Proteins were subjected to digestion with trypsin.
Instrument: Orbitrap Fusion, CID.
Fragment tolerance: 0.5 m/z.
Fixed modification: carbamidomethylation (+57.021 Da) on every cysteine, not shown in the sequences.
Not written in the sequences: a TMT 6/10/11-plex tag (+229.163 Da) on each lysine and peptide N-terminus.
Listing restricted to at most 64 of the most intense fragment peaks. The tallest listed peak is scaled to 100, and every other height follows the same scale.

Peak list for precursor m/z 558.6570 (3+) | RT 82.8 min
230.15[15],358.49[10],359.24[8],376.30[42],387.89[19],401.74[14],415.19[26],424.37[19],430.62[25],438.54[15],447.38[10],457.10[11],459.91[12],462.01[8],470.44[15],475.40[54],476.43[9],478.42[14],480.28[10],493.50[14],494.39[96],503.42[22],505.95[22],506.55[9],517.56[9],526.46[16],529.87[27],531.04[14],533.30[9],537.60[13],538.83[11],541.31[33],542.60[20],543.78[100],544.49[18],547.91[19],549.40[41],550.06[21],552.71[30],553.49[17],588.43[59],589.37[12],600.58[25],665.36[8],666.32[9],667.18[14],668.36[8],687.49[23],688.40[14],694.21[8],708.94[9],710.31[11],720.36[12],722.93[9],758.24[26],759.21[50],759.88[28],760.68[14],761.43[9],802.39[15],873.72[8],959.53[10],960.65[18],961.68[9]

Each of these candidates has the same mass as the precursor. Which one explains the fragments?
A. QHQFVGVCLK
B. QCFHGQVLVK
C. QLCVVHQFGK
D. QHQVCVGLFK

Select B (QCFHGQVLVK).

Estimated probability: 0.99
Identified fragments: 543.78 [b7(2+)]; 494.39 [b6(2+)]; 588.43 [y3]; 475.40 [y2]; 376.30 [y1]; 600.58 [b8(2+)]; 687.49 [y4]; 802.39 [b4]; 401.74 [b4(2+)]; 589.37 [y3 13C]; 476.43 [y2 13C]; 665.36 [b3]